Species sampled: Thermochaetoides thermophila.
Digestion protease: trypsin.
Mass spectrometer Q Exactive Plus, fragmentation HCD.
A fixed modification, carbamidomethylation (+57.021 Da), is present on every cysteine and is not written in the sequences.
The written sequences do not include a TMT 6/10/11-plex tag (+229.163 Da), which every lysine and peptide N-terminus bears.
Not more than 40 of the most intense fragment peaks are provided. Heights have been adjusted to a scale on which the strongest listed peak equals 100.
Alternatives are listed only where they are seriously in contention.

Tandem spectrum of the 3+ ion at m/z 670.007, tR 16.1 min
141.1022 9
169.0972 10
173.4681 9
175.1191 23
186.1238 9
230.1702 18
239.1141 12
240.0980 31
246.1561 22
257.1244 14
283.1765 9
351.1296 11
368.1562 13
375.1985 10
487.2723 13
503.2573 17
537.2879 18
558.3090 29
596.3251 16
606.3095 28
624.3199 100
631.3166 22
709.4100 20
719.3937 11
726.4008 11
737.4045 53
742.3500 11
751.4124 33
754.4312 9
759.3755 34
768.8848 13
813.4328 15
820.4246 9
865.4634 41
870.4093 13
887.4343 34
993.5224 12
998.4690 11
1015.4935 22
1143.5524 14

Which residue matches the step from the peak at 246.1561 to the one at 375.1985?
The step is 129.0424; glutamate (E) has residue mass 129.0426 and matches it.

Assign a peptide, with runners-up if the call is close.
{"SYGSLQQQQQQQEAR": 0.99}

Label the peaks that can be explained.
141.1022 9 ?
169.0972 10 ?
173.4681 9 ?
175.1191 23 y1
186.1238 9 ?
230.1702 18 whole tag
239.1141 12 ?
240.0980 31 ?
246.1561 22 y2
257.1244 14 internal-QQ
283.1765 9 ?
351.1296 11 ?
368.1562 13 ?
375.1985 10 y3
487.2723 13 ?
503.2573 17 y4
537.2879 18 b3
558.3090 29 ?
596.3251 16 a4
606.3095 28 b4-H2O
624.3199 100 b4
631.3166 22 y5
709.4100 20 a5
719.3937 11 b5-H2O
726.4008 11 ?
737.4045 53 b5
742.3500 11 y6-NH3
751.4124 33 ?
754.4312 9 ?
759.3755 34 y6
768.8848 13 ?
813.4328 15 ?
820.4246 9 ?
865.4634 41 b6
870.4093 13 y7-NH3
887.4343 34 y7
993.5224 12 b7
998.4690 11 y8-NH3
1015.4935 22 y8
1143.5524 14 y9